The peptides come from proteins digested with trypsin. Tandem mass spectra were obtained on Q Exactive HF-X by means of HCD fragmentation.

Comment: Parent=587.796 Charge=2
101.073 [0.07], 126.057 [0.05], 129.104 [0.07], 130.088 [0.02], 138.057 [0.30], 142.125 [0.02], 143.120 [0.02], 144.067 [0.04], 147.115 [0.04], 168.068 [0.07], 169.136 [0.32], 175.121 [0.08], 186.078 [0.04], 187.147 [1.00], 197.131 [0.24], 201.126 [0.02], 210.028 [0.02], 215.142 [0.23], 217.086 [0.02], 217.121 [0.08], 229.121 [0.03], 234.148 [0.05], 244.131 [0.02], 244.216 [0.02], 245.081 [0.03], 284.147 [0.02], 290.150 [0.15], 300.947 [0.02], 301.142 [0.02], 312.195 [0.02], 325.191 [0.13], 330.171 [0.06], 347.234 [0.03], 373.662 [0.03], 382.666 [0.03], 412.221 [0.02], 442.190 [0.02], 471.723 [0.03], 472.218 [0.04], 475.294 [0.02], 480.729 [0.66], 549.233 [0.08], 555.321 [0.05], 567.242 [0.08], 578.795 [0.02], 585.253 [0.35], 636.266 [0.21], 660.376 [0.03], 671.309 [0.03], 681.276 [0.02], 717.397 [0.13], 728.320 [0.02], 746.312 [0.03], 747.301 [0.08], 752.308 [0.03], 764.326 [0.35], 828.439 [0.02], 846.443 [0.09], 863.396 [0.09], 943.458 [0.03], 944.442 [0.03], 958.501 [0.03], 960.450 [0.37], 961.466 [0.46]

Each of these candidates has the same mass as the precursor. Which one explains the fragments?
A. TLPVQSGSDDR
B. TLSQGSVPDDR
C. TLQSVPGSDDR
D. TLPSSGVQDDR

(A)
Matched b and y ions by option: 11 for A, 5 for B, 6 for C and 7 for D.

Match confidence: 0.99
Assigned peaks:
imm Q 101.073
y1 175.121
a2 187.147
b2-H2O 197.131
b2 215.142
y2 290.150
b3 312.195
internal PVQ 325.191
y7-H2O++ 373.662
y7++ 382.666
internal PVQS 412.221
y9-H2O++ 471.723
y9-NH3++ 472.218
y9++ 480.729
y5 549.233
parent-H2O++ 578.795
y6 636.266
y7-H2O 746.312
y7-NH3 747.301
y7 764.326
y8 863.396
y9 960.450
Looks chimeric with: TLDEGGQQLSK, 2+, precursor 588.31. Ions: y1 147.115, y2 234.148, b3 330.171, y3 347.234, y4 475.294, y6 660.376, y7 717.397, y8 846.443, y9 961.466